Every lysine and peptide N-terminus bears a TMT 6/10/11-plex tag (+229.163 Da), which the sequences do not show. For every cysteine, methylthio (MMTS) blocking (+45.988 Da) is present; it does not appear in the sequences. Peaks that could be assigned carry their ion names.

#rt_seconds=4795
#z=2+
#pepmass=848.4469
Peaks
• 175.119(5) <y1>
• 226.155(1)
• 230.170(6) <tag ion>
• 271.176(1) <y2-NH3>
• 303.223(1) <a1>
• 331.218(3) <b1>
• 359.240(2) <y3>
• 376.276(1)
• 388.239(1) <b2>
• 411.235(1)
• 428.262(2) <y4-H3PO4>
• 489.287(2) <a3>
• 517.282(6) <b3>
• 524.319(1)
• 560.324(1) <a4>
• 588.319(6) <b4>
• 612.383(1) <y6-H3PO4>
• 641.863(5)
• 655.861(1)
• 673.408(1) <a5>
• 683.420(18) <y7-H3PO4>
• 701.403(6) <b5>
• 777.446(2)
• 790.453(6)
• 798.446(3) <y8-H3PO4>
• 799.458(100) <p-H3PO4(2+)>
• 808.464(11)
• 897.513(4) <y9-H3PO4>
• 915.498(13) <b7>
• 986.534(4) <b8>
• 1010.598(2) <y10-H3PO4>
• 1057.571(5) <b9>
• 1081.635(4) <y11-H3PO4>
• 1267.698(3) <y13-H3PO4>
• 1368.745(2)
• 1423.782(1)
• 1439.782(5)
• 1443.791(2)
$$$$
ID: TGEAIVDAALS[Phospho]ALR
Est. probability: 99%
Elemental formula: C67[13C]4H124N18[15N]O26P; Monoisotopic mass: 1694.8807 Da; Precursor mass error: -0.9 ppm; Share of listed intensity explained: 84%; Cleavages seen: 10 of 13; Source protein: Protein disulfide-isomerase A6 (Pdia6, Q922R8); Taxon: Mus musculus; Residues whose order the peaks leave open: V6-D7, L10-S11, A12-L13

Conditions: Sample source (organism): Mus musculus. Sample details: strain: C57BL/6J; material: quadriceps muscle; extract: TiO2 phosphopeptide enrichment (acetyl-lysine flow-through); sex: male; mixed groups: young, aged, aged + Corylin, pooled reference. enzyme=trypsin. Acquisition instrument: Orbitrap Fusion Lumos.